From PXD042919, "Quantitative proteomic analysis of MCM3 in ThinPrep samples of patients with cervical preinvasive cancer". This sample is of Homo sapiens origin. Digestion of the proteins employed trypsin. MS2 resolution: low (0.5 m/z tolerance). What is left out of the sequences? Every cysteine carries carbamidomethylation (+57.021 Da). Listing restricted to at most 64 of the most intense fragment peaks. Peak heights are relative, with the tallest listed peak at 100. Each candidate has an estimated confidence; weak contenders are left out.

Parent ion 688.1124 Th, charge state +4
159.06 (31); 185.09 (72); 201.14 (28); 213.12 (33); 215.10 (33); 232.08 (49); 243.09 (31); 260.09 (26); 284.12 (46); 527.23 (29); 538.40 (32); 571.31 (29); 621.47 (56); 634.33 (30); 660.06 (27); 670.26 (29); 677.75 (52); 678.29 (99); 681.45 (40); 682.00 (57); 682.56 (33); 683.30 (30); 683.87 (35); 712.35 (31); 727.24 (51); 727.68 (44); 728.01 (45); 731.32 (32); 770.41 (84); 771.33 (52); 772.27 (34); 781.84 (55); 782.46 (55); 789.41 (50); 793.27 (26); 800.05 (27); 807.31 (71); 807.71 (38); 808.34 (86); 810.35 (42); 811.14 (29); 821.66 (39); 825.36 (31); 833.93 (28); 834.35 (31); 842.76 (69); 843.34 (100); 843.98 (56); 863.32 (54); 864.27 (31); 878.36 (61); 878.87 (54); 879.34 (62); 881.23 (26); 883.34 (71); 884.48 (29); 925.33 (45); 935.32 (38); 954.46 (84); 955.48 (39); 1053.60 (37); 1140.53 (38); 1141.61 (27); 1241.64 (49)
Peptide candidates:
  AAINTYCSLAACVLTSVAISSALHKK - 98%
Modified residues: only the fixed ones; Chemical formula: C119H201N33O37S2; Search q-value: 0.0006; Source protein: Ammonium transporter Rh type C (RHCG, Q9UBD6); Protein positions: 249-274; Measured neutral mass: 2748.420 Da; Order taken from the database: A1-Y6, C7-S8, S21-K26
Labelled peaks:
527.23 → y10++
571.31 → y11++
634.33 → b6
678.29 → y13++
683.30 → y6
683.87 → p-H2O++++
727.24 → y14++
770.41 → y7
771.33 → y7 13C
807.31 → y15++
833.93 → y16-H2O++
843.34 → y16++
878.36 → y17++
881.23 → b8
883.34 → y8
884.48 → y8 13C
935.32 → y18++
954.46 → y9
955.48 → y9 13C
1053.60 → y10
1140.53 → y11
1141.61 → y11 13C
1241.64 → y12